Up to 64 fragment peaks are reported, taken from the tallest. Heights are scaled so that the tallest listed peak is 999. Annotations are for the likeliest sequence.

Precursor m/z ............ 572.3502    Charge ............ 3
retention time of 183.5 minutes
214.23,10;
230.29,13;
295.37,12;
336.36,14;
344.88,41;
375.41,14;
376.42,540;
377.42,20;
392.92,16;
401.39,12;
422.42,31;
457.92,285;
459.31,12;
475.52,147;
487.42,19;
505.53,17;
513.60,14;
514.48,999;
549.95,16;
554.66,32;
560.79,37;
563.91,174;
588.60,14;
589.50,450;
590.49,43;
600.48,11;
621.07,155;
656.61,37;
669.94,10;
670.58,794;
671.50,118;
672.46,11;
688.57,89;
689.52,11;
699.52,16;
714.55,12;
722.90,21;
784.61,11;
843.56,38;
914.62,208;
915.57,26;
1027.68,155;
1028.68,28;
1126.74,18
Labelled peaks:
b7++ 514.48
b10++ or y4-H2O 670.58
y1 376.42
y3 589.50
b6++ 457.92
b6 914.62
b8++ 563.91
b9++ 621.07
b7 1027.68
y2 475.52
y4 688.57
y3 isotope 590.49
y4++ 344.88
b5 843.56
b5++ 422.42
b7 isotope 1028.68
b6 isotope 915.57
y1 isotope 377.42
b8 1126.74
y4 isotope 689.52
Ranking:
1) (tmt)-IELEEALVNVK(tmt) 0.99
Mods: a TMT 6/10/11-plex tag on the N-terminus and a TMT 6/10/11-plex tag on K11; Elemental formula: C72[13C]8H137N15[15N]2O23; Theoretical neutral mass: 1714.0282 Da; Mass error: +0.3 ppm; Cleavages seen: 6 of 10; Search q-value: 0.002; Neutral mass: 1714.029 Da; Order not shown by the fragments: I1-E5

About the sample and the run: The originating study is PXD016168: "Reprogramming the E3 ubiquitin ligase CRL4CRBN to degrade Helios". Sample source (organism): Homo sapiens. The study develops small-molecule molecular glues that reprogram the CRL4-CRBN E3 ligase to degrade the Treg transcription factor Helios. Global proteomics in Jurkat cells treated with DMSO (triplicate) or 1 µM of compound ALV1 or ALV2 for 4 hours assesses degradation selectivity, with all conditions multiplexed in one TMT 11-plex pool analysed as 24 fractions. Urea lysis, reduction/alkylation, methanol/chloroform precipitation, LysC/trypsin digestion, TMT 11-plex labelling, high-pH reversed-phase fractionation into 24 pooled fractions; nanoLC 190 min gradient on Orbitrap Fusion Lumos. Sample conditions: run type: fraction series; strain: Jurkat; material: cells; health: T-cell acute lymphoblastic leukemia cell line; time: 4 hours; tmt channels: vehicle (DMSO) x3, ALV1 1 µM, ALV2 1 µM; fraction: 20. Digestion: trypsin. Acquisition: CID on Orbitrap Fusion Lumos. Expect fragment mass errors of up to 0.5 m/z.